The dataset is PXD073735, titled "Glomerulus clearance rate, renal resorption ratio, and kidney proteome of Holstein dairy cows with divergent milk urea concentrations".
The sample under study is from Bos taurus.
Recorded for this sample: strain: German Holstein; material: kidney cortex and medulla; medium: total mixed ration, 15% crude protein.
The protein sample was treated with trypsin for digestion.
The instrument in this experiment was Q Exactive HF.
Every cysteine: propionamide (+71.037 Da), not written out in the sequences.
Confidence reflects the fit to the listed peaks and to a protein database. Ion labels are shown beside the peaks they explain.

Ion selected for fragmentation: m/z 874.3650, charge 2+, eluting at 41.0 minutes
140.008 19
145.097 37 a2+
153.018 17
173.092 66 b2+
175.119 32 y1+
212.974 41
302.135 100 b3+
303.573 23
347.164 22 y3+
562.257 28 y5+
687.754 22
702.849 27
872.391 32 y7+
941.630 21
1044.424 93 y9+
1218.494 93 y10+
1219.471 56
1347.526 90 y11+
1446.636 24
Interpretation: TAEVECGDFYNTGDR, probability 99%
Mods: only the fixed ones; Theoretical neutral mass: 1746.7155 Da; Error: -0.0 ppm; Explained intensity: 70%; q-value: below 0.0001; Protein: Acyl-coenzyme A synthetase ACSM1, mitochondrial (ACSM1, Q9BEA2); Organism: Bos taurus; Observed mass: 1746.715 Da